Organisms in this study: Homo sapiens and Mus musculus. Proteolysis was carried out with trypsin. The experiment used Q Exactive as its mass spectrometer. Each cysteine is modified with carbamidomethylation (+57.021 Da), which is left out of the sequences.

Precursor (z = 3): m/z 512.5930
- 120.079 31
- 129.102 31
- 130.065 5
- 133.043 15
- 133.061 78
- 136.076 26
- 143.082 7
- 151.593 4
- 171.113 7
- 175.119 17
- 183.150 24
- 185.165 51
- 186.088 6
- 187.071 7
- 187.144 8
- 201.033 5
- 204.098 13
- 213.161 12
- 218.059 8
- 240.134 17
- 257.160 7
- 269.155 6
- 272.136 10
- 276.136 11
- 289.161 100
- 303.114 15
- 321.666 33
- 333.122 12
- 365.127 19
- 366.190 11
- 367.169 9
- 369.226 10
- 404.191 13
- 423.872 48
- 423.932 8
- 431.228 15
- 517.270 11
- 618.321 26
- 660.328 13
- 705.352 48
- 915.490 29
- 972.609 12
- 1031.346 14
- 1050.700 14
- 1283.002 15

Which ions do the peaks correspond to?
y1 175.119
y2 289.161
y3 404.191
y4 517.270
y5 618.321
y6 705.352
y8 915.490
b2 218.059
b3 365.127
y2-NH3 272.136
a1 133.043
Imm-F 120.079

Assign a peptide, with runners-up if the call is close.
CGFQKPISTLDNR
Probability correct: 0.99
Also possible: none close

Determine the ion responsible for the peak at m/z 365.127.
The ion b3 gives the peak at m/z 365.127; it corresponds to the first 3 residues (CGF), charge 1+.

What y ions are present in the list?
y1, y2, y3, y4, y5, y6 and y8.

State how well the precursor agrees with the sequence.
From the calculated m/z, 512.5927, an error of +0.6 ppm follows.